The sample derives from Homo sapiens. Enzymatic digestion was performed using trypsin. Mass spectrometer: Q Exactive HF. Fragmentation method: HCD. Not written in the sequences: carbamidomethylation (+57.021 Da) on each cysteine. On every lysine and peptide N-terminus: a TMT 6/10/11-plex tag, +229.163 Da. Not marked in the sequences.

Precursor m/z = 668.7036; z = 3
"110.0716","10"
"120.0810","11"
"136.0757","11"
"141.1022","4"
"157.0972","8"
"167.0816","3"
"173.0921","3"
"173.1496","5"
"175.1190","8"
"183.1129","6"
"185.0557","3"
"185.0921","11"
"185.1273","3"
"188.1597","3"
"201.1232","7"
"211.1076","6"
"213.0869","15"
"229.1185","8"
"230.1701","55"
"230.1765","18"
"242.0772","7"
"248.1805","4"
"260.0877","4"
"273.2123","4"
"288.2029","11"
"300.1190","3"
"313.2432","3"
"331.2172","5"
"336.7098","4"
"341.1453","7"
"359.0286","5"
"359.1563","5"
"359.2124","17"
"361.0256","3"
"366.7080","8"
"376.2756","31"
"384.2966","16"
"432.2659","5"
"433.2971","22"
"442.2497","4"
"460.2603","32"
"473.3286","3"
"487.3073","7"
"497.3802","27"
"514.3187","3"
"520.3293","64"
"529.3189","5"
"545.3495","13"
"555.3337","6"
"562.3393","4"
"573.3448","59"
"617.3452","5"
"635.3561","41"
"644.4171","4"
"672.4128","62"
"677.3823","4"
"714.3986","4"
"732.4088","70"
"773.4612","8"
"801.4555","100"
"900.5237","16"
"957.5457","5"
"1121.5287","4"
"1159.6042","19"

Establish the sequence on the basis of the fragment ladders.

Neutral precursor mass: 2003.089 Da, from m/z 668.7036 at charge 3+.

Reading from the C-terminal end, the y series starts at water plus a proton (19.018):
y1 376.2756: +357.2578 = K(+229.16)
y2 433.2971: +57.0215 = G
y3 520.3293: +87.0322 = S
y4 635.3561: +115.0268 = D
y5 732.4088: +97.0527 = P
Intact peptide (MH+) less the final y ion: 1271.69 = a stretch of undetermined residues

Take a proton (1.007) as the start and read the b series from the N-terminus:
b1 359.2124: +358.2051 = E with the terminal +229.16
b2 460.2603: +101.0479 = T
b3 573.3448: +113.0845 = L/I
b4 672.4128: +99.0680 = V
b5 801.4555: +129.0427 = E
b6 900.5237: +99.0682 = V
b7 957.5457: +57.0220 = G
b9 1159.6042: +202.0585 = a gap (could be A + M, or D + S, in either order)

Joining the ladders at b 1159.6042 and y 732.4088: 113.09 = L/I

That gives ETLVEVG[202.0585 Da]LPDSGK; these steps do not settle the rest. Leu and Ile weigh the same, so both are written L.

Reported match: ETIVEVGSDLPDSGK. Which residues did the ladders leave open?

202.0585 Da is SD, whose residues add up to 202.059.
Calculated mass 2003.083 Da; observed 2003.089 Da.

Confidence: almost certain, 99%
Assignments: y1 at 376.28; y2 at 433.30; y3 at 520.33; y4 at 635.36; y5 at 732.41; y5^2 at 366.71; b1 at 359.21; b2 at 460.26; b3 at 573.34; b4 at 672.41; b5 at 801.46; b6 at 900.52; b7 at 957.55; b9 at 1159.60; y4-H2O at 617.35; y5-H2O at 714.40; b2-H2O at 442.25; b3-H2O at 555.33; a1 at 331.22; a2 at 432.27; a3 at 545.35; a4 at 644.42; a5 at 773.46; internal VG at 157.10; internal PD-CO at 185.09; internal VE-CO at 201.12; internal VE-H2O at 211.11; internal PD at 213.09; internal VE at 229.12; internal GSD-H2O at 242.08; internal GSD at 260.09; internal PDS at 300.12; internal VGSD at 359.16; intact tag at 230.17